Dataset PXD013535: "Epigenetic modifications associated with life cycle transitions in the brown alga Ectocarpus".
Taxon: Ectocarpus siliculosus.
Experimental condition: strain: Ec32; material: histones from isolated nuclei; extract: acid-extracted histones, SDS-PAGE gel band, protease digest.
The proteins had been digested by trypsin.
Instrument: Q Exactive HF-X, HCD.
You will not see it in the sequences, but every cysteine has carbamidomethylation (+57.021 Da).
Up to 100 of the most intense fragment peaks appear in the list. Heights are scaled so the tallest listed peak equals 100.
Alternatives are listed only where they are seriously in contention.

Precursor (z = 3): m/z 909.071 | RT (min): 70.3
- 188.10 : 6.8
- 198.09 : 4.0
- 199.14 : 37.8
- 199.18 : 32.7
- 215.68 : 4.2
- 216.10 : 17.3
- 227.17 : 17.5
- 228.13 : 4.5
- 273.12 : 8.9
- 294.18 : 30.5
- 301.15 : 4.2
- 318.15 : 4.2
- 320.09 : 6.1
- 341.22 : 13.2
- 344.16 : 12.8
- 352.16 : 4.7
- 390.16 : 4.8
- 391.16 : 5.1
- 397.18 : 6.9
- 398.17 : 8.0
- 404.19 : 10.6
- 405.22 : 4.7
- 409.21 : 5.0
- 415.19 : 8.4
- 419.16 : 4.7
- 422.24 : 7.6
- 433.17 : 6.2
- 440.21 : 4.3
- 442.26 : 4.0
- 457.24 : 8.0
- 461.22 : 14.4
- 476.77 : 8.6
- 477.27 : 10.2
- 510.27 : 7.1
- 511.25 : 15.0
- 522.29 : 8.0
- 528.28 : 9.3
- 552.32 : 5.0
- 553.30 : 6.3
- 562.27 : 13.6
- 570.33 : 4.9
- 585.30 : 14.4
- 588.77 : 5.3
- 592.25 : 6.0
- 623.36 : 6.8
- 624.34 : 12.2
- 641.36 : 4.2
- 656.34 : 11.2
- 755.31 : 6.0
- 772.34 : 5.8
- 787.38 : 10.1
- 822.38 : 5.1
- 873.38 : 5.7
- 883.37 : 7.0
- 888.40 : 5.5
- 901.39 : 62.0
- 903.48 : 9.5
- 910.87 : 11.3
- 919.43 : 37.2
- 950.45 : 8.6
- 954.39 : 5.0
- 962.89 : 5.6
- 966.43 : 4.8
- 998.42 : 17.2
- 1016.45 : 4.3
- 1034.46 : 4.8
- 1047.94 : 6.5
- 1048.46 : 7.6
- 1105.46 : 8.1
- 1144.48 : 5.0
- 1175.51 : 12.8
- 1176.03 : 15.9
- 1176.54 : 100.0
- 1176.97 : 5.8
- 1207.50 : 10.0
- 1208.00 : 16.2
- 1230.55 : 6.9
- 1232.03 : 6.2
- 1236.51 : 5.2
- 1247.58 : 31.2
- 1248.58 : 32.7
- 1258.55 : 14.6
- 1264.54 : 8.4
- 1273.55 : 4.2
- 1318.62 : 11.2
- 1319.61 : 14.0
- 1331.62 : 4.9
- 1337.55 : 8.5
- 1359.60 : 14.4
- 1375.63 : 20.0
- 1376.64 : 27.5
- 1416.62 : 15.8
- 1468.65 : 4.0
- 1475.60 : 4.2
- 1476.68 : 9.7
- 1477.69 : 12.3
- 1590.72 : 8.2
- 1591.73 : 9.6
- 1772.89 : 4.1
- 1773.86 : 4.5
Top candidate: VVIGM(ox)DVASSEFHTSDSM(ox)YDLDFK, 90%
PTMs: oxidation on M5 and oxidation on M18 | Molecular formula: C118H177N27O43S2 | Theoretical neutral mass: 2724.1935 Da | Bond coverage: 11 of 23 | Organism: Ectocarpus siliculosus | Order not fixed by the main ion series: G4-M5, S9-H13, S15-D20, F23-K24
Identified fragments: b2 = 199.14 | y2 = 294.18 | y17++ = 998.42 | y21++ isotope = 1208.00 | y15-NH3++ = 910.87 | y21++ = 1207.50 | y11 = 1337.55 | y19++ = 1105.46 | y4 = 522.29 | y18++ = 1047.94 | y16++ = 962.89 | y10 = 1236.51 | y3 = 409.21
Probably co-isolated: LINTGAAPEYMAYQFK (2+, m/z 908.95): b2 = 227.17 | b3 = 341.22 | y3 = 422.24 | b4 = 442.26 | b6 = 570.33 | y4 = 585.30 | b7 = 641.36 | y5 = 656.34 | y6 = 787.38 | y7 = 950.45 | y9 = 1176.54 | y10 = 1247.58 | y11 = 1318.62 | y12 = 1375.63 | y13 = 1476.68 | y14 = 1590.72